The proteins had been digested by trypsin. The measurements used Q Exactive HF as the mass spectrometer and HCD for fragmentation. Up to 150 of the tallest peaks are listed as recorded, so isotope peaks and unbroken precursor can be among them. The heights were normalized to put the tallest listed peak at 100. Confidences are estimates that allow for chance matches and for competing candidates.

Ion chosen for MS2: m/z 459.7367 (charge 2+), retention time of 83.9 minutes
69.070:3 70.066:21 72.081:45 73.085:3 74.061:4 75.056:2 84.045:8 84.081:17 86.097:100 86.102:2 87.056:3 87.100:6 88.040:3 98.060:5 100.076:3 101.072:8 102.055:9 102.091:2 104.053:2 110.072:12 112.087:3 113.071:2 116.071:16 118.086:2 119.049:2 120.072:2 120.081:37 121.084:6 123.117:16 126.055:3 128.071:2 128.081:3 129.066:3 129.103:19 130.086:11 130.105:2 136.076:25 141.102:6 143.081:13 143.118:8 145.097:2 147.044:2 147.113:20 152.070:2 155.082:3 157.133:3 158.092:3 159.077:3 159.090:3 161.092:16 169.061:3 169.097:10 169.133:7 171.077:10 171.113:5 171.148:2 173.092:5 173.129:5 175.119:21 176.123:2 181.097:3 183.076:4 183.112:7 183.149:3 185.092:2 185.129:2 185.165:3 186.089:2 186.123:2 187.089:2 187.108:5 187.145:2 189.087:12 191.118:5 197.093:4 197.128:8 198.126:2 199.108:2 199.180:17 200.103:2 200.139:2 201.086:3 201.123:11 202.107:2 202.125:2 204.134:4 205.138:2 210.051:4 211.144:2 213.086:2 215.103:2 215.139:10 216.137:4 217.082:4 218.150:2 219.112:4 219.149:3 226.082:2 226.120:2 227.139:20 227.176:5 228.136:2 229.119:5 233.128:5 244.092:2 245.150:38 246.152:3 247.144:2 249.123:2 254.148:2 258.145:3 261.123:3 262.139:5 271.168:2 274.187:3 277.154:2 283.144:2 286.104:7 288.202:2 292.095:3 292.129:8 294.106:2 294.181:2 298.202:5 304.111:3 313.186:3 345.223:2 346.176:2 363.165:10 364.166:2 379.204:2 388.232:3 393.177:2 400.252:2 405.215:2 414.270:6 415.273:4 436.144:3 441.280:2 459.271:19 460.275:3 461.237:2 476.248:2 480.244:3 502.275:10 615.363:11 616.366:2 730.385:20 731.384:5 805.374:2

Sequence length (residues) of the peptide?
8 residues.

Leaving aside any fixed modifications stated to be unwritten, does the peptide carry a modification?
None.

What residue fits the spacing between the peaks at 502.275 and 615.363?
Observed 113.088, residue mass 113.084, matched to leucine or isoleucine (L/I).

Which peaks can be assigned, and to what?
175.119 y1, 274.187 y2, 388.232 y3, 502.275 y4, 615.363 y5, 730.385 y6, 189.087 b2, 304.111 b3, 158.092 y1-NH3, 171.077 b2-H2O, 286.104 b3-H2O, 161.092 a2, 72.081 imm. V, 74.061 imm. T, 86.097 imm. L/I, 87.056 imm. N, 88.040 imm. D, 112.087 imm. R-NH3, 73.085 imm. V 13C, 87.100 imm. L/I 13C, 176.123 y1 13C, 616.366 y5 13C, 731.384 y6 13C

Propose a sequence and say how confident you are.
STDLNNVR 0.99

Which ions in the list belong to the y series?
y1, y2, y3, y4, y5 and y6.

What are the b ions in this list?
b2 and b3.

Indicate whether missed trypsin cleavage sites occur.
Zero.